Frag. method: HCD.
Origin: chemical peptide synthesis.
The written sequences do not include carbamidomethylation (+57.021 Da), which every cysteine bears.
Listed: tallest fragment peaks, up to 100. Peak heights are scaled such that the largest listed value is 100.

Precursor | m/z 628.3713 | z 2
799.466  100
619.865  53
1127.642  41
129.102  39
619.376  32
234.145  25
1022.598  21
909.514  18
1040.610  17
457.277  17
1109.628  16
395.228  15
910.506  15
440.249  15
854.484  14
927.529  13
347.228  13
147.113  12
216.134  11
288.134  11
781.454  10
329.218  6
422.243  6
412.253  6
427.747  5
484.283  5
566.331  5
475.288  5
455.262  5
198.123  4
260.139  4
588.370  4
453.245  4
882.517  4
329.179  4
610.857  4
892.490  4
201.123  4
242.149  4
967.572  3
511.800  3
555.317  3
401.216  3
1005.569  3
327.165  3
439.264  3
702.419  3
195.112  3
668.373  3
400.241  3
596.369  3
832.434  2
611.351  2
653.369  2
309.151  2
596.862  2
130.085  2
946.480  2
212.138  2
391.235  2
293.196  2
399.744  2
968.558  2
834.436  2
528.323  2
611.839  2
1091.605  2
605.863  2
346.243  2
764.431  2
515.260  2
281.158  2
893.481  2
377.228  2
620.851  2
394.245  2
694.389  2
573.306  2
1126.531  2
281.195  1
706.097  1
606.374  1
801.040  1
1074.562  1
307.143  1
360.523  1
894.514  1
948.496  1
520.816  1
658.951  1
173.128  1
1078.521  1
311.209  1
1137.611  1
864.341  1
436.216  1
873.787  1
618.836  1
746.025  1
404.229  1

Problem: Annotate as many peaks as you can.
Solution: y1 147.11, y2 234.15, y3 347.23, y4 475.29, y5 588.37, y6 702.42, y7 799.47, y7²⁺ 400.24, y8 927.53, y9 1040.61, y10 1127.64, b2 216.13, b3 329.22, b4 457.28, b6 668.37, b7 781.45, b7²⁺ 391.24, b8 909.51, b8²⁺ 455.26, b9 1022.60, b9²⁺ 511.80, b10 1109.63, b10²⁺ 555.32, y1-H2O 129.10, y1-NH3 130.09, y8-NH3 910.51, b2-H2O 198.12, b3-H2O 311.21, b4-H2O 439.26, b4-NH3 440.25, b7-NH3 764.43, b8-NH3 892.49, b9-NH3 1005.57, precursor-NH3²⁺ 619.87, internal-SL-CO 173.13, internal-SL 201.12, internal-LQ 242.15, internal-SLQ 329.18, internal-LQPN 453.25, internal-PNLQL 566.33

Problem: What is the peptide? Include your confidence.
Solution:
1. KSLQPNLQLSK [99%]

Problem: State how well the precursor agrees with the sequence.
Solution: The deviation from the calculated m/z of 628.3721 is -1.2 ppm.